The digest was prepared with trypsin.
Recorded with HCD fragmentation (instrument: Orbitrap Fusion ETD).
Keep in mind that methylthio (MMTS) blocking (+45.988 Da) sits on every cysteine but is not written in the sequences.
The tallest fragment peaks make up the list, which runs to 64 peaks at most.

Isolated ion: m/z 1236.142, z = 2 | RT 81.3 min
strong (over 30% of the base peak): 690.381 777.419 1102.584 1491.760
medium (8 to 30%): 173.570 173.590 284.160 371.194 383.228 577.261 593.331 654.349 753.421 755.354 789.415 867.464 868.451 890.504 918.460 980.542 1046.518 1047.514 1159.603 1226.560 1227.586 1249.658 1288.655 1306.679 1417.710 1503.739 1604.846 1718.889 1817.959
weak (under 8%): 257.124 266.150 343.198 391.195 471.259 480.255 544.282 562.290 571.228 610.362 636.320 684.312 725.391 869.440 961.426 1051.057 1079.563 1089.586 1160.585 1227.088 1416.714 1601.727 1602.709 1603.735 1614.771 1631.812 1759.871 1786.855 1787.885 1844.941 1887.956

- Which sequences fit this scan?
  {"LAADPSVVNLGQGFPDISPPSYVK": "99%"}

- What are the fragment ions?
  y_6 at 690.38; y_10 at 1102.58; y_7 at 777.42; y_14 at 1491.76; y_12 at 1306.68; y_16 at 1718.89; b_7 at 654.35; y_8 at 890.50; b_8 at 753.42; y_17 at 1817.96; y_5 at 593.33; b_4 at 371.19; y_13-NH3 at 1417.71; b_10 at 980.54; int(PSVV) at 383.23; y_15 at 1604.85; y_11 at 1249.66; int(PSV) at 284.16; y_12-H2O at 1288.66; b_9 at 867.46; int(PSVVNL) at 610.36; int(PSV-H2O) at 266.15; y_13-H2O at 1416.71; int(PPSYV) at 544.28; y_20++ at 1051.06; a_4 at 343.20
Apparently also in the isolation window: DNFHGLAIFLDTYPNDETTER, charge 2, m/z 1234.57; its peaks: b_5 at 571.23; b_6 at 684.31; b_7 at 755.35; y_8 at 961.43